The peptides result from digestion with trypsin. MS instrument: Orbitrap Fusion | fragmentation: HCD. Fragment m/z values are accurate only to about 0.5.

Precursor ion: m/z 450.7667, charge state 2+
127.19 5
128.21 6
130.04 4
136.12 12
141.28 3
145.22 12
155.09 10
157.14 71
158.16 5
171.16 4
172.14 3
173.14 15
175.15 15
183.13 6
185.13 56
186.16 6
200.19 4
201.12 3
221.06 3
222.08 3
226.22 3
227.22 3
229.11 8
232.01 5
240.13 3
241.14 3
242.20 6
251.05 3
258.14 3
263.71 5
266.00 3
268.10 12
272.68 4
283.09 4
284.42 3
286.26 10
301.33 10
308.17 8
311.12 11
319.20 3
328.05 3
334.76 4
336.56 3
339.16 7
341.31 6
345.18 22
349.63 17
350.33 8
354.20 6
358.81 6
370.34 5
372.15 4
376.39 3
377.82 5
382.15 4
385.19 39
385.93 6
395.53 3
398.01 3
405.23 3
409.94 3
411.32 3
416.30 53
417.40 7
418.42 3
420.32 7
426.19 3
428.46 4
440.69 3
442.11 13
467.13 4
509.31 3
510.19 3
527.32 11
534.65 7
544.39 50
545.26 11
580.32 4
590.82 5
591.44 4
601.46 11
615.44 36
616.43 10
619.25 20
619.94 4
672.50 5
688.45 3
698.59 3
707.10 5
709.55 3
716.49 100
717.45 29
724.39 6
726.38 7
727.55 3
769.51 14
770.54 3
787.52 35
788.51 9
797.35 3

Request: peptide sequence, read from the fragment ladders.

From precursor m/z 450.7667 and charge 2+, the neutral mass comes to 899.519 Da.

y ladder from the C-terminus, baseline water + proton = 19.018:
y1 175.15: +156.13 = R
y3 345.18: +170.03 = maybe A + V, or G + L/I; order not shown
y4 416.30: +71.12 = A
y5 544.39: +128.09 = K/Q
y6 615.44: +71.05 = A
y7 716.49: +101.05 = T
y8 787.52: +71.03 = A
Delta (MH+ - last y): 113.01 = L/I

b series (read from the N-terminus; start 1.007, a proton):
b2 185.13: +184.12 = maybe A + L/I, or P + S; order not shown
b3 286.26: +101.13 = T
b(n) 726.38: +440.12 = a gap that this step does not resolve
From the last b ion to the whole peptide (MH+ - H2O): 156.14 = R

The steps fix LATA(K/Q)A[gap 170.03]R, where a mass stands for residues that they leave open. Each L may be isoleucine.

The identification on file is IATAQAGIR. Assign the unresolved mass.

The gap of 170.03 is GI, calculated 170.106.
The peptide's calculated mass is 899.519 Da.

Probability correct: 0.99
Peaks accounted for:
ion	m/z
a2	157.14
y1	175.15
b2	185.13
b3	286.26
y6 2+	308.17
y3	345.18
y4	416.30
y4 isotope	417.40
parent-H2O 2+	442.11
y5-NH3	527.32
y5	544.39
y5 isotope	545.26
y6	615.44
y6 isotope	616.43
y7	716.49
y7 isotope	717.45
b8	726.38
b8 isotope	727.55
y8-H2O	769.51
y8	787.52
y8 isotope	788.51